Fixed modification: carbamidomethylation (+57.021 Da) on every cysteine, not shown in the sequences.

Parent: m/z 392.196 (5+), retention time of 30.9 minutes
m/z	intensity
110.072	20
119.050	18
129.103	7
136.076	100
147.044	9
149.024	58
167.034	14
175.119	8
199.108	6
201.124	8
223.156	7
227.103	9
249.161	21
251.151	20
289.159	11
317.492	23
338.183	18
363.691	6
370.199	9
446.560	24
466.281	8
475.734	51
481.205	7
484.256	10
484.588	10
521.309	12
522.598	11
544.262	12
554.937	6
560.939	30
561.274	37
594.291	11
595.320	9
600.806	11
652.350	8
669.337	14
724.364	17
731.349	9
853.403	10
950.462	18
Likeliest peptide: YLDN[Deamidated]IHLHPEEEKYR (0.95); or YLDNIHLHPEEEKYR as its M+1 isotope (0.05)
Elemental formula: C88H129N23O28
Explained intensity: 75%
Bonds covered: 13 of 14
Protein match: UBX domain-containing protein 6 (UBXN6, Q9BZV1)
Residues whose order the peaks leave open: Y1-L2
Assigned peaks for the first candidate:
136.076 → immonium Y
475.734 → y7²⁺
561.274 → y13³⁺ M+1
560.939 → y13³⁺
446.560 → y10³⁺
317.492 → y7³⁺
249.161 → a2
110.072 → immonium H
251.151 → internal IH
338.183 → y2
950.462 → y7
724.364 → y5
669.337 → y10²⁺
544.262 → y8²⁺
522.598 → y12³⁺
289.159 → y4-H2O²⁺
600.806 → y9²⁺
853.403 → y6
484.588 → y11³⁺ M+1
484.256 → y11³⁺
227.103 → internal PE
595.320 → y4
175.119 → y1
466.281 → y3
481.205 → internal DN[Deamidated]IH
223.156 → internal IH-CO
199.108 → internal PE-CO

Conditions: The biological source of the sample is Homo sapiens. Proteolysis: trypsin. Fragmentation type: HCD.